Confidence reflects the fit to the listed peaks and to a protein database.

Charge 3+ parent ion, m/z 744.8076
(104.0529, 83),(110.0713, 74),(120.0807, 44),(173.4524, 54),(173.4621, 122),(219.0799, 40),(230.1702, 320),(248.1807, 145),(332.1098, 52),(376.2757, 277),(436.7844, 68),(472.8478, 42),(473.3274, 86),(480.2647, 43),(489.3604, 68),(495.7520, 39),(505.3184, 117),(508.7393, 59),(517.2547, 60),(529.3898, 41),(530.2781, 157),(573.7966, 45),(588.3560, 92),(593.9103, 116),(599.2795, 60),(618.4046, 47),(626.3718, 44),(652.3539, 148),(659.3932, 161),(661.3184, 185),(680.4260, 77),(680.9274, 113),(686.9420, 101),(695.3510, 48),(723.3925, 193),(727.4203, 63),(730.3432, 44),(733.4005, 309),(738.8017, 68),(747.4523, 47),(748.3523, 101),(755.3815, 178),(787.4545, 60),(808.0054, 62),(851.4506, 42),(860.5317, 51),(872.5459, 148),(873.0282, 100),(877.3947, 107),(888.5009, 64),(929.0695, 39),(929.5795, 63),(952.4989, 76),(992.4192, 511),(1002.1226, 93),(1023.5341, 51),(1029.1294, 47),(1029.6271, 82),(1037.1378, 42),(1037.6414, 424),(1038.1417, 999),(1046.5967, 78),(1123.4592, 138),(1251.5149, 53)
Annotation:
376.2757 → y1 +K(+229.16)
489.3604 → y2 +L
618.4046 → y3 +E
747.4523 → y4 +E
860.5317 → y5 +L
1046.5967 → y7 +GE
472.8478 → b2++ +(+229.16)-K(+229.16)K(+229.16)
529.3898 → b3++ +L
593.9103 → b4++ +E
686.9420 → b6++ +GE
808.0054 → b8++ +LE
929.0695 → b10++ +EL
738.8017 → precursor-H2O+++
230.1702 → intact tag
929.5795 → b10++ 13C
ID: (+229.16)-K(+229.16)K(+229.16)LEGELEELK(+229.16) (very likely)
Molecular formula: C90[13C]16H182N18[15N]4O28; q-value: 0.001; Neutral mass: 2231.401 Da; Stretches of unproven order: K1-K2, G5-E6

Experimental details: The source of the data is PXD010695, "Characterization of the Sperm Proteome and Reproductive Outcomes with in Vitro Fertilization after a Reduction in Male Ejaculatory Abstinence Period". The material is from Homo sapiens. Sample details: material: sperm from semen; clinical group: normal. Peptides were generated by digestion with trypsin. Acquisition details: instrument Orbitrap Fusion, fragmentation HCD.